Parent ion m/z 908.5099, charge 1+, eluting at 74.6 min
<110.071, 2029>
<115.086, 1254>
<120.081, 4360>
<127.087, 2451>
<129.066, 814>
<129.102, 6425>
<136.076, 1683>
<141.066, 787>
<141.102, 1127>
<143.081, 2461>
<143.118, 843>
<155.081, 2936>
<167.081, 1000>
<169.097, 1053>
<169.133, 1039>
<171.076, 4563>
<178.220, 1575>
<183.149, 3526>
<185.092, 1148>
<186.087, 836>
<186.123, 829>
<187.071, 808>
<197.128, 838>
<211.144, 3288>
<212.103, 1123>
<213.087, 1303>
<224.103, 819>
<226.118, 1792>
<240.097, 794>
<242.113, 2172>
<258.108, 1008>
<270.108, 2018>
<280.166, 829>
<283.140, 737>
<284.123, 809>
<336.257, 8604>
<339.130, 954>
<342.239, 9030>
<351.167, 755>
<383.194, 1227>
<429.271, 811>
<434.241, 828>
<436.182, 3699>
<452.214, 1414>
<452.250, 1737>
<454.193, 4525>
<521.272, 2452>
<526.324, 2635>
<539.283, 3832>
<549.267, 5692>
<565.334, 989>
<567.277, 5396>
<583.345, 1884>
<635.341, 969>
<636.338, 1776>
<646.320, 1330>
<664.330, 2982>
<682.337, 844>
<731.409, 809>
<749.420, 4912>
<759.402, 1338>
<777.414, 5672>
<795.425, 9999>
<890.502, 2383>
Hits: {"LPDGPSPLL": "98%"}
Monoisotopic mass: 907.5015 Da
Share of listed intensity explained: 52%
Protein's organism: Homo sapiens
Observed mass: 907.503 Da
Order not fixed by the main ion series: none
Peaks accounted for: a2 (183.15), b2 (211.14), internal-GPS-H2O (224.10), internal-GPS (242.11), internal-PDG (270.11), y3 (342.24), b4 (383.19), y4 (429.27), internal-PDGPS (454.19), y5 (526.32), a6 (539.28), b6-H2O (549.27), y6-H2O (565.33), b6 (567.28), y6 (583.35), a7 (636.34), b7-H2O (646.32), b7 (664.33), a8 (749.42), b8-H2O (759.40), b8 (777.41), y8 (795.43), prec-H2O (890.50)

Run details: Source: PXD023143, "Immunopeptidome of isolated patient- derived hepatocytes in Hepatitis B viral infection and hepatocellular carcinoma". Taxon: Homo sapiens. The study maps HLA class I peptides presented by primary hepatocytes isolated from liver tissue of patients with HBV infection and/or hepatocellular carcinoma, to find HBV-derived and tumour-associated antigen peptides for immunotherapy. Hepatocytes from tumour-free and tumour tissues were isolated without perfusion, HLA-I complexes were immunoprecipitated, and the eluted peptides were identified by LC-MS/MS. The sample: extract: HLA-I bound peptides (immunoprecipitation). Keep in mind that nobody digested this sample with a protease before measuring it. Spectra from Orbitrap Fusion Lumos, fragmentation method HCD.